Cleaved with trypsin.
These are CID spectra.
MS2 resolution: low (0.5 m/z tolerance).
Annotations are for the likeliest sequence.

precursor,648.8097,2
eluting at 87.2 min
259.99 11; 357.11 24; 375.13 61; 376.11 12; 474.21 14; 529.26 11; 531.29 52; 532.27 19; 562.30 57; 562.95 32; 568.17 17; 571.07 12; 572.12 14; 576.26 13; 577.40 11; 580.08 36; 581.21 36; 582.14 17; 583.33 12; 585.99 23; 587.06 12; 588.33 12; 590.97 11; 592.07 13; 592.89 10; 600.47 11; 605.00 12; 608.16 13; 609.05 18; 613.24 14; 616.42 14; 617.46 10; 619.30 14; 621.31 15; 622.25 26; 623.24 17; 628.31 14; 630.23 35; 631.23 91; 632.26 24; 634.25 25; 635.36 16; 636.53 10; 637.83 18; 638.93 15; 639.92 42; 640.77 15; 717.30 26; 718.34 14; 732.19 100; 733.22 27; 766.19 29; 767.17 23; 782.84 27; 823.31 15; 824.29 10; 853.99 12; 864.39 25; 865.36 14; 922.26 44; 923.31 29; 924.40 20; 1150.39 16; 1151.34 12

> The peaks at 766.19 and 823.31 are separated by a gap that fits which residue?
The residue mass of glycine (G) is 57.02, which matches the gap of 57.12.

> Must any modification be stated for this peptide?
Yes, namely acetylation on the N-terminus.

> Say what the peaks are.
357.11 (y3-H2O), 375.13 (y3), 376.11 (y3 isotope), 474.21 (y4), 531.29 (y5), 532.27 (y5 isotope), 562.30 (y9^2), 580.08 (b4), 639.92 (p-H2O^2), 717.30 (y6), 718.34 (y6 isotope), 766.19 (b5), 823.31 (b6), 864.39 (y7), 865.36 (y7 isotope), 922.26 (b7), 923.31 (b7 isotope), 1150.39 (b9), 1151.34 (b9 isotope)

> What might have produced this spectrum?
(ac)-MMQFWGVEVK
Reliability: 99%
Other candidates: none found